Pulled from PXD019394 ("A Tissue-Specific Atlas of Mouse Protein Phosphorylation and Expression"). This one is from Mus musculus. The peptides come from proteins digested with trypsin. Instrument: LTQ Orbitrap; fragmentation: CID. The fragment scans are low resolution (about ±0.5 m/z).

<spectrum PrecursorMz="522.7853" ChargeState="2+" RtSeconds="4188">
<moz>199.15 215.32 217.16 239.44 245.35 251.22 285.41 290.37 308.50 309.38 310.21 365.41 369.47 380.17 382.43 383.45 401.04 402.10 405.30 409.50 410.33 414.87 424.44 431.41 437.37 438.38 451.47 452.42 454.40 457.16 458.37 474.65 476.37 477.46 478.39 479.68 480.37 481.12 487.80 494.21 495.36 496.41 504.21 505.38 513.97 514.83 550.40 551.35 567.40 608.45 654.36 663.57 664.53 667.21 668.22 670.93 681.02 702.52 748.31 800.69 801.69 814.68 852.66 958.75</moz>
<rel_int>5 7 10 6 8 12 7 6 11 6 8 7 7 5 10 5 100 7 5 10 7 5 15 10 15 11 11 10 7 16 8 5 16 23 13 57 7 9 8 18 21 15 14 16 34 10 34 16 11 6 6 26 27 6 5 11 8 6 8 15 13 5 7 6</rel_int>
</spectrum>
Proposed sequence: PFHIIFDR
Reliability: firm, 99%
Runners-up: -
PTMs: none; Calculated mass: 1043.5553 Da; Backbone bonds with an ion: 5 of 7; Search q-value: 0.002; Measured neutral mass: 1043.556 Da
Fragment annotation: 245.35 = b2 | 290.37 = y2 | 382.43 = b3 | 401.04 = y6^2 | 437.37 = y3 | 477.46 = b4-18 | 495.36 = b4 | 513.97 = p-18^2 | 550.40 = y4 | 551.35 = y4 M+1 | 608.45 = b5 | 663.57 = y5 | 800.69 = y6 | 852.66 = b7-18